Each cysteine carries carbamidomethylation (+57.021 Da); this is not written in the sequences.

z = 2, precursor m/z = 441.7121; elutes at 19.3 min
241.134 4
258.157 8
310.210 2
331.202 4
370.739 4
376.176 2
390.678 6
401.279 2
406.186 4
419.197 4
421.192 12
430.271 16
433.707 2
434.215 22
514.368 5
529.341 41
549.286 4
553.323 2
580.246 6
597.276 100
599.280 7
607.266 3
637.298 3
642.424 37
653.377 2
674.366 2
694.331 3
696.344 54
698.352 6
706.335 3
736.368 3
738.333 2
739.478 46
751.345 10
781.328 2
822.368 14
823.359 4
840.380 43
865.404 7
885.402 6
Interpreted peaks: [(434.215, "y4"), (597.276, "y5"), (696.344, "y6"), (580.246, "y5-NH3"), (258.157, "a2")]
Assignment: WVYGAMR
Assignment confidence: good, 85%
Modifications: none | Formula: C41H59N11O9S | Share of listed intensity explained: 37% | Bonds covered: 3 of 6 | Organism: Periconia digitata | Order not fixed by the main ion series: G4-R7

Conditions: The sample is from Periconia digitata. Sample conditions: strain: Y3 (CNCM I-4278); material: mycelium. Proteolytic enzyme: trypsin. Data acquired on timsTOF Pro.